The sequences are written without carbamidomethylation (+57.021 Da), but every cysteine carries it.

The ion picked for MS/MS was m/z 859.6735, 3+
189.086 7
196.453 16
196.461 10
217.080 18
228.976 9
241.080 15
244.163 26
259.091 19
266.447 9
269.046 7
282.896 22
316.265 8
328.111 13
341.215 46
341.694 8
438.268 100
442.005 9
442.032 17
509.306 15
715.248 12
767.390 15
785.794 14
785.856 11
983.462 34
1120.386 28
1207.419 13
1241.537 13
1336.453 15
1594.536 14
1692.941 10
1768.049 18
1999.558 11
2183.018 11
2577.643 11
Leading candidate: KAESEDDDDDSEEESEEEAPPPK (90%)
Precursor mass error: -2.3 ppm
Explained intensity: 63%
Cleavages seen: 9 of 22
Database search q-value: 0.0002
Protein match: Nucleolin (ncl, A0A671Z3U5)
Taxon: Sparus aurata
Precursor neutral mass: 2575.999 Da
Order not shown by the fragments: K1-D10, S15-E16, P22-K23
Annotation: 189.086 is int ES-28, 217.080 is int ES, 241.080 is int EE-18, 244.163 is y2, 259.091 is int EE, 341.215 is y3, 438.268 is y4, 509.306 is y5, 767.390 is y7, 983.462 is y9, 1120.386 is b10, 1207.419 is b11, 1241.537 is y11, 1336.453 is b12, 1594.536 is b14

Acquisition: Sample origin: Sparus aurata. Sample details: material: skin mucus; treatment: hypoxia. Proteins were cut into peptides with trypsin. Mass spectrometer used: Q Exactive.